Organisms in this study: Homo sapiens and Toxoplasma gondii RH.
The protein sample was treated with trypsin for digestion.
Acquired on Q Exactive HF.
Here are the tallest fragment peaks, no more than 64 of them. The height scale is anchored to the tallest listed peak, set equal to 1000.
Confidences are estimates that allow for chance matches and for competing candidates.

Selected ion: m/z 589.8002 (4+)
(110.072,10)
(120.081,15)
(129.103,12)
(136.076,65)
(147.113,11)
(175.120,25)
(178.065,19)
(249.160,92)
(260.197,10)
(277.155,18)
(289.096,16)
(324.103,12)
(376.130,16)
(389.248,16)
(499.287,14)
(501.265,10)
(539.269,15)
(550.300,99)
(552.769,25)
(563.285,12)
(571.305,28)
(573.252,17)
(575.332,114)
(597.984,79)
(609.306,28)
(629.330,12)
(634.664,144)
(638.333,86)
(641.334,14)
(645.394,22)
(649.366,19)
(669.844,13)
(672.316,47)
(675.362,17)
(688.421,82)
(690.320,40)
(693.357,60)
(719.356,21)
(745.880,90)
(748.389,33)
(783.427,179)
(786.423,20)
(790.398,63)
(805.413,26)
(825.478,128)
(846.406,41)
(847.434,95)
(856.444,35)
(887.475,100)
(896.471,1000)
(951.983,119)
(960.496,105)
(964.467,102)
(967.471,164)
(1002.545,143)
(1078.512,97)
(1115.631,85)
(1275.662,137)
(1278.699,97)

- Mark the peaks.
  y1 175.120, y3 389.248, y4 575.332, y5 688.421, y6 825.478, y10 1278.699, y12^2+ 783.427, y14^2+ 896.471, y14^3+ 597.984, y15^2+ 960.496, b2 277.155, y14-H2O^2+ 887.475, y15-NH3^2+ 951.983, a2 249.160, int C[Carbamidomethyl]Q 289.096, int YC[Carbamidomethyl] 324.103, Imm-H 110.072, Imm-Y 136.076

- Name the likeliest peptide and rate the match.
  LYC[Carbamidomethyl]QPEMRPLQDHIWITR, 99%
Probably mixed in: YISQC[Carbamidomethyl]IDEIKQELK [z=3] - y1 147.113, y2 260.197, y5 645.394, y8 1002.545, y9 1115.631, y10 1275.662